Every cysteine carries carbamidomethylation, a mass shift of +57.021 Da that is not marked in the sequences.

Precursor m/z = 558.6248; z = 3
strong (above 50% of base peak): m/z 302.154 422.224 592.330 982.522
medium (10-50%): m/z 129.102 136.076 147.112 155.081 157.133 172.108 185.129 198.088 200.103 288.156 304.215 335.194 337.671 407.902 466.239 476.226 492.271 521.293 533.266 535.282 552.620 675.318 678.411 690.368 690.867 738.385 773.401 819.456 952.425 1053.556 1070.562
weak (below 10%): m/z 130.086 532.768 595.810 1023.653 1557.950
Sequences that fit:
1. QALGNHAYNIAVSSTK | 99%
PTMs: none; Calculated mass: 1672.8533 Da; Mass error: -0.4 ppm; Share of listed intensity explained: 82%; Bond coverage: 11 of 15; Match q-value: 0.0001; Protein match: 3-oxoacyl-[acyl-carrier-protein] synthase 2 (fabF, P73283); Taxon: Synechocystis sp.; Observed mass: 1672.853 Da; Order not shown by the fragments: L3-N5, N9-I10, S14-T15
Peak assignments:
129.10 → y1-18
130.09 → y1-17
136.08 → imm. Y
147.11 → y1
157.13 → AL-28 internal
172.11 → a2
185.13 → AL internal
200.10 → b2
288.16 → y6-17^2
302.15 → b6-18^2
335.19 → y3
337.67 → b7-18^2
422.22 → y4
466.24 → b5-18
476.23 → b9-18^2
521.29 → y5
532.77 → b10-18^2
533.27 → b10-18^2 isotope
552.62 → precursor-18^3
592.33 → y6
595.81 → y11^2
675.32 → b7-17
773.40 → y15^2
819.46 → y8
952.43 → b9-17
982.52 → y9
1053.56 → y10

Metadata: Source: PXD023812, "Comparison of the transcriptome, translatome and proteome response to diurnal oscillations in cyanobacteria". Source organism: Synechocystis sp. PCC 6803 substr. GT-I. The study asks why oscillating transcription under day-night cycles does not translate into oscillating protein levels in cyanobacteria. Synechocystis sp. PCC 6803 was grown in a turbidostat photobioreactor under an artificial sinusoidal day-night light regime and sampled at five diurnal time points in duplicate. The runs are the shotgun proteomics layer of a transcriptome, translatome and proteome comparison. Experimental condition: strain: PCC 6803 substrain GT-I; material: cells; medium: BG-11; setting: turbidostat photobioreactor, artificial day-night light regime, 7% CO2. Proteolysis was carried out with trypsin. Acquisition: HCD on Q Exactive HF.